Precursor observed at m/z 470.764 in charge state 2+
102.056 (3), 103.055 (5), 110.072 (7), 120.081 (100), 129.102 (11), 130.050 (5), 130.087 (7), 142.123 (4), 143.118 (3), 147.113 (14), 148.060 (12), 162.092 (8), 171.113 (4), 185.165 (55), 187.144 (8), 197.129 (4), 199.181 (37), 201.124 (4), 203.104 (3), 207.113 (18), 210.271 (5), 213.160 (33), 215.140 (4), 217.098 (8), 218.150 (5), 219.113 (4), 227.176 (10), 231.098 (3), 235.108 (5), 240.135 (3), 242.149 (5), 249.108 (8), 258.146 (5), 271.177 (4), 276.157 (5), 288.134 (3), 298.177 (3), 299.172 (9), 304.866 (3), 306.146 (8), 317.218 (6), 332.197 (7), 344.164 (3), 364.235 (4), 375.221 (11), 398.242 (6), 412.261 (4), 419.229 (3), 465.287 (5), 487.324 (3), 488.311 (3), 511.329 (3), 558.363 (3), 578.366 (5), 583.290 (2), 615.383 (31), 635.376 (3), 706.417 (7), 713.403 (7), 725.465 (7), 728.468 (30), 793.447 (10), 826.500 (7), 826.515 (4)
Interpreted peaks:
y1: 147.113
y2: 276.157
y3: 375.221
y4: 488.311
y5: 635.376
y6: 706.417
y7: 793.447
b2: 235.108
b3: 306.146
y1-H2O: 129.102
y1-NH3: 130.087
y2-H2O: 258.146
b2-H2O: 217.098
b3-H2O: 288.134
a2: 207.113
internal AFI: 332.197
internal SAFI: 419.229
immonium E: 102.056
immonium F: 120.081
Candidate peptides: {"FSAFIVEK": "90%"}
Modifications: none; Chemical formula: C46H69N9O12; Monoisotopic mass: 939.5066 Da; Matched intensity: 38%; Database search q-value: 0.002; Source protein: Probable acyl-CoA dehydrogenase (fadE, O32176); Residues: 204-211; Organism: Bacillus subtilis; Measured neutral mass: 939.513 Da; Order not fixed by the main ion series: none

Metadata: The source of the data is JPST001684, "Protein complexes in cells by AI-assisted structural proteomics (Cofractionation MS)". The sample was sourced from Bacillus subtilis subsp. subtilis str. 168. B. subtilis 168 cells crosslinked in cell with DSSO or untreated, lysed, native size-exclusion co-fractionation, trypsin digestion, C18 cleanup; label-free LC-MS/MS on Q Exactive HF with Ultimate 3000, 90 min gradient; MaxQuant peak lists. Conditions of this sample: strain: 168. Enzyme: trypsin.